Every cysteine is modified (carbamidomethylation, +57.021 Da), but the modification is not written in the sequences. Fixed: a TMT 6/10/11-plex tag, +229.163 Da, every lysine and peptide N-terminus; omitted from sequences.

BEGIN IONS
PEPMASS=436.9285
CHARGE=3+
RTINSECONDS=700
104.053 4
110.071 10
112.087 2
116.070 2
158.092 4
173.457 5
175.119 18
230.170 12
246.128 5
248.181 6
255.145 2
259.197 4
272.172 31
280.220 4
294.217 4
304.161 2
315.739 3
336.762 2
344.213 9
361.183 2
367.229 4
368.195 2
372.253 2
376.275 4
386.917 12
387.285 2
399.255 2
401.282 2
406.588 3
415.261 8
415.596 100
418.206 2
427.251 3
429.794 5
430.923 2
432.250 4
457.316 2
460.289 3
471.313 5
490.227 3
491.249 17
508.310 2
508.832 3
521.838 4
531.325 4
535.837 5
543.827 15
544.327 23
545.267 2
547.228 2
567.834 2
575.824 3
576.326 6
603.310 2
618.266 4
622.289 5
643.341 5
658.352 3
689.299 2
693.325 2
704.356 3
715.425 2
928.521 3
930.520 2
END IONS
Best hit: KLTGM(+15.99)ER [90%]
Mods: oxidation on M5
Monoisotopic mass: 1307.7637 Da
Explained intensity: 38%
Species: Homo sapiens
Precursor neutral mass: 1307.764 Da
Residues the ladder does not order: L2-T3
Annotation: 175.119 = y1, 304.161 = y2, 294.217 = b1++, 401.282 = b3++, 429.794 = b4++, 567.834 = b6++, 158.092 = y1-NH3, 545.267 = y5-CH4SO, 658.352 = y6-CH4SO, 415.596 = precursor-CH4SO+++, 430.923 = precursor-H2O+++, 104.053 = M immonium, 112.087 = R-NH3 immonium, 230.170 = cleaved tag
Probably mixed in: NM(+15.99)MAACDPR, charge 3, m/z 437.53; its peaks: 272.172 = y2, 491.249 = b2, 547.228 = y4, 618.266 = y5, 622.289 = b3, 689.299 = y6, 693.325 = b4

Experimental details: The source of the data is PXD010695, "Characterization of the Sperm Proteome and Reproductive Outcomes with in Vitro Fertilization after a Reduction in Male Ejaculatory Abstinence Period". Sample species: Homo sapiens. Sample conditions: material: sperm from semen; clinical group: normal. Proteins were proteolysed with trypsin. The fragmentation method was HCD, and the measurements were made on Orbitrap Fusion.